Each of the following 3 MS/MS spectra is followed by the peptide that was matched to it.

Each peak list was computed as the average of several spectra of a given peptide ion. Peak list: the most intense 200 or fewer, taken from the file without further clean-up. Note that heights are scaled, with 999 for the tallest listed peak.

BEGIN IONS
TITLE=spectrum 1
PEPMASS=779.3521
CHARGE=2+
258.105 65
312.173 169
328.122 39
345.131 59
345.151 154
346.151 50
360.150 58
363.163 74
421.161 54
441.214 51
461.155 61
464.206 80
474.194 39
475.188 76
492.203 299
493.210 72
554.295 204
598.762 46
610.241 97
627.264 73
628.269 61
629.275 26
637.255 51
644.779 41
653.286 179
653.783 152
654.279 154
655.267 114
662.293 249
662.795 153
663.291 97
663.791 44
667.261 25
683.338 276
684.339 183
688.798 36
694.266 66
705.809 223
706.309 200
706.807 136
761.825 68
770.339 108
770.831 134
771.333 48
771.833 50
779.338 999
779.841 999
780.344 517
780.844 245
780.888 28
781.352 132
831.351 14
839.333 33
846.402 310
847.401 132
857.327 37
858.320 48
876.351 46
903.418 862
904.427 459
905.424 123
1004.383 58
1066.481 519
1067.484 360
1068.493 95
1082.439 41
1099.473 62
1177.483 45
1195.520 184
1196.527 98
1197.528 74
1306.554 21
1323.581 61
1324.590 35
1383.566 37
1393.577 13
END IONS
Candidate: FSQEYGYELEHR
Chance of being right: 99%
Runners-up: none
Peak identities:
* 312.173 = y2 +HR
* 441.214 = y3 +E
* 554.295 = y4 +L
* 683.338 = y5 +E
* 846.402 = y6 +Y
* 903.418 = y7 +G
* 1066.481 = y8 +Y
* 1195.520 = y9 +E
* 1323.581 = y10 +Q
* 662.293 = y10^2
* 705.809 = y11^2 +S
* 363.163 = b3 +FSQ
* 492.203 = b4 +E
* 655.267 = b5 +Y
* 1004.383 = b8 +GYE
* 1383.566 = b11 +LEH
* 1306.554 = y10-NH3
* 653.286 = y10-H2O^2
* 1393.577 = y11-NH3
* 345.151 = b3-H2O
* 474.194 = b4-H2O
* 637.255 = b5-H2O
* 694.266 = b6-H2O
* 857.327 = b7-H2O
* 858.320 = b7-NH3
* 464.206 = a4
* 627.264 = a5
* 770.339 = precursor-H2O^2
* 770.831 = precursor-NH3^2
* 779.338 = precursor^2
* 258.105 = internal-QE
* 345.131 = internal-SQE
* 421.161 = internal-QEY
* 346.151 = b3-H2O isotope
* 493.210 = b4 isotope
* 628.269 = a5 isotope
* 629.275 = a5 2nd isotope
* 653.783 = y10-H2O^2 isotope
* 654.279 = y10-H2O^2 2nd isotope
* 662.795 = y10^2 isotope
* 663.291 = y10^2 2nd isotope
* 663.791 = y10^2 3rd isotope
* 684.339 = y5 isotope
* 706.309 = y11^2 isotope
* 706.807 = y11^2 2nd isotope
* 771.333 = precursor-NH3^2 isotope
* 771.833 = precursor-NH3^2 2nd isotope
* 779.841 = precursor^2 isotope
* 780.344 = precursor^2 2nd isotope
* 780.844 = precursor^2 3rd isotope
* 847.401 = y6 isotope
* 904.427 = y7 isotope
* 905.424 = y7 2nd isotope
* 1067.484 = y8 isotope
* 1068.493 = y8 2nd isotope
* 1196.527 = y9 isotope
* 1197.528 = y9 2nd isotope
* 1324.590 = y10 isotope

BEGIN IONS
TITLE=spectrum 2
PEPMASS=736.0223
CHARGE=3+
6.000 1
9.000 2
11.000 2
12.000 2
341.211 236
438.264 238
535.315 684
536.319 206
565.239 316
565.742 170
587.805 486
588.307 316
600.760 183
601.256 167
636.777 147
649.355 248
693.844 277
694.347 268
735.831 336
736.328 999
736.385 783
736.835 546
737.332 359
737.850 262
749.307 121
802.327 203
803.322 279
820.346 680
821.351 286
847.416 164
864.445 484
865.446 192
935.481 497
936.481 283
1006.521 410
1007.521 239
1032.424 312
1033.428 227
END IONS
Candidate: FQNQSSGAPDPAAAQSNPPPPK
Chance of being right: 90%
Runners-up: none
Peak identities:
* 341.211 = y3 +PPK
* 438.264 = y4 +P
* 535.315 = y5 +P
* 649.355 = y6 +N
* 864.445 = y8 +QS
* 935.481 = y9 +A
* 1006.521 = y10 +A
* 587.805 = y12^2 +PA
* 693.844 = y14^2 +PD
* 749.307 = b7
* 820.346 = b8 +A
* 1032.424 = b10 +PD
* 847.416 = y8-NH3
* 803.322 = b8-NH3
* 536.319 = y5 isotope
* 588.307 = y12^2 isotope
* 694.347 = y14^2 isotope
* 821.351 = b8 isotope
* 865.446 = y8 isotope
* 936.481 = y9 isotope
* 1007.521 = y10 isotope
* 1033.428 = b10 isotope

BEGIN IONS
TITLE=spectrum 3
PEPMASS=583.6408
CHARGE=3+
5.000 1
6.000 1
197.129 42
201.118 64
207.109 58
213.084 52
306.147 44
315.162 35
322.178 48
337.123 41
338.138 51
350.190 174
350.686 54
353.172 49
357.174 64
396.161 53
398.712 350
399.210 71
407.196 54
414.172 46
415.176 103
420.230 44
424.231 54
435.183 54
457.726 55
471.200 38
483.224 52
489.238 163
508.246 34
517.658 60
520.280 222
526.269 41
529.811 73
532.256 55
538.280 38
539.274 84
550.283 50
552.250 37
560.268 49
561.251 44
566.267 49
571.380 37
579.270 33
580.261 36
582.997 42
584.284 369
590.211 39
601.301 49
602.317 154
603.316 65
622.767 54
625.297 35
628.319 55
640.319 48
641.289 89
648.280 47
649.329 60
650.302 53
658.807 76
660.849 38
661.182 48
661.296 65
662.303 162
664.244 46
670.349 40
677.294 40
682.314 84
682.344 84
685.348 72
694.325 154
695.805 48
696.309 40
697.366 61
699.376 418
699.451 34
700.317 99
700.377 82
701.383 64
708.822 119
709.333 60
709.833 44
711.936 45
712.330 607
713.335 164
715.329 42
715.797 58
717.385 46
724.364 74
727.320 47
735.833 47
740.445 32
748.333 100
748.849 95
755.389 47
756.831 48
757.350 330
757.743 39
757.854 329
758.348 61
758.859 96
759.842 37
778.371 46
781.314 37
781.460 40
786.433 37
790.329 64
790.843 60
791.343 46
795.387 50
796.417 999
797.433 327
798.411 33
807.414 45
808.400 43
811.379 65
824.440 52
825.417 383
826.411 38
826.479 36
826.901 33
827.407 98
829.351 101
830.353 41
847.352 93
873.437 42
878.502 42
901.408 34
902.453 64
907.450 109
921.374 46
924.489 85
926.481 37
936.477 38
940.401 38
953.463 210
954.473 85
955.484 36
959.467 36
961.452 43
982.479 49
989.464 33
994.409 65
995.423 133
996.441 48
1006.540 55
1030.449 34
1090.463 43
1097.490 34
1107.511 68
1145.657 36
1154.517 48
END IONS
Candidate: EHFGLQLQPPIGQER
Chance of being right: 99%
Runners-up: none
Peak identities:
* 489.238 = y4
* 602.317 = y5 +I
* 699.376 = y6 +P
* 350.190 = y6^2
* 796.417 = y7 +P
* 398.712 = y7^2
* 924.489 = y8 +Q
* 414.172 = b3 +EHF
* 471.200 = b4 +G
* 712.330 = b6 +LQ
* 825.417 = b7 +L
* 953.463 = b8 +Q
* 415.176 = y3-NH3
* 682.344 = y6-NH3
* 907.450 = y8-NH3
* 396.161 = b3-H2O
* 566.267 = b5-H2O
* 694.325 = b6-H2O
* 807.414 = b7-H2O
* 808.400 = b7-NH3
* 350.686 = y6^2 isotope
* 399.210 = y7^2 isotope
* 603.316 = y5 isotope
* 700.377 = y6 isotope
* 701.383 = y6 2nd isotope
* 713.335 = b6 isotope
* 797.433 = y7 isotope
* 826.411 = b7 isotope
* 954.473 = b8 isotope
* 955.484 = b8 2nd isotope

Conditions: This sample is of Zea mays origin. The method of fragmentation was CID.